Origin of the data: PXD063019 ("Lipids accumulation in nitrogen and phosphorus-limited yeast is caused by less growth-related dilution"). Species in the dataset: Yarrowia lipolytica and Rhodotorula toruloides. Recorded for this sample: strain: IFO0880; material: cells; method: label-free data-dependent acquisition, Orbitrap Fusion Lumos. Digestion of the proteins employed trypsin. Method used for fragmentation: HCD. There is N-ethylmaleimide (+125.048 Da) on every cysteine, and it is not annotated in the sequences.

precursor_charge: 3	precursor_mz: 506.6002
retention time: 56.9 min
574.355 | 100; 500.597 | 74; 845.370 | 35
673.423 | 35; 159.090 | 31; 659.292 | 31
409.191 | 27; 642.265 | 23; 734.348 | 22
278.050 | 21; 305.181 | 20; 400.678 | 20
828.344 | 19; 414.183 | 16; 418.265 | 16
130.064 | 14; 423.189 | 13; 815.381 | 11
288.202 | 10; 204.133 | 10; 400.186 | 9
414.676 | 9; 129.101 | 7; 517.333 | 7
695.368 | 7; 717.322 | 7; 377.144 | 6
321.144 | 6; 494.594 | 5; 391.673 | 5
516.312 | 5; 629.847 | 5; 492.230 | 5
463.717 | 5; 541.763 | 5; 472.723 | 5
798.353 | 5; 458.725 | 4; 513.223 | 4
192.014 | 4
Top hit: QMRNEWVGVLTGK - 99%
Elemental formula: C66H108N20O19S | Calculated monoisotopic mass: 1516.7820 Da | Share of listed intensity explained: 74% | Backbone bonds with an ion: 9 of 12 | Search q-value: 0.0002 | Order not shown by the fragments: R3-E5, G12-K13
What each peak is:
204.133 → y(2)
305.181 → y(3)
418.265 → y(4)
517.333 → y(5)
574.355 → y(6)
673.423 → y(7)
629.847 → y(11)^2
695.368 → y(12)^2
659.292 → b(5)
845.370 → b(6)
423.189 → b(6)^2
472.723 → b(7)^2
129.101 → y(1)-H2O
513.223 → b(4)-NH3
642.265 → b(5)-NH3
321.144 → b(5)-H2O^2
828.344 → b(6)-NH3
414.183 → b(6)-H2O^2
414.676 → b(6)-NH3^2
463.717 → b(7)-H2O^2
492.230 → b(8)-H2O^2
541.763 → b(9)-H2O^2
500.597 → precursor-H2O^3
159.090 → imm. W